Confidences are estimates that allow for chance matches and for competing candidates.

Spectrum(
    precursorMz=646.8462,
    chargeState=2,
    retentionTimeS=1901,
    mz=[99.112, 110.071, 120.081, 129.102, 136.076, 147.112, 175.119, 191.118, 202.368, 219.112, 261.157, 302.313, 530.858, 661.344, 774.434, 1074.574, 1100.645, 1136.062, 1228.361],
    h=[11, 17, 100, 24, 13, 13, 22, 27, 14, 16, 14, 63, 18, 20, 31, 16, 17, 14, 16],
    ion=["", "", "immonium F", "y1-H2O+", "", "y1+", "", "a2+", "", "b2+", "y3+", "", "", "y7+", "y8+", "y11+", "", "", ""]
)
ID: FANSVLEATVGGK - 90%
Elemental formula: C57H93N15O19
Error: +0.5 ppm
Matched intensity: 56%
Observed mass: 1291.678 Da

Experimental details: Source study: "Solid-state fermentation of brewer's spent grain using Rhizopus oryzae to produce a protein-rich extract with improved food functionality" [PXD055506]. Species listed for the study: Hordeum vulgare and Rhizopus arrhizus. Conditions of this sample: treatment: solid-state fermentation with Rhizopus oryzae; material: brewer's spent grain. The peptides come from proteins digested with trypsin. For these measurements the instrument was Q Exactive HF and fragmentation was done by HCD.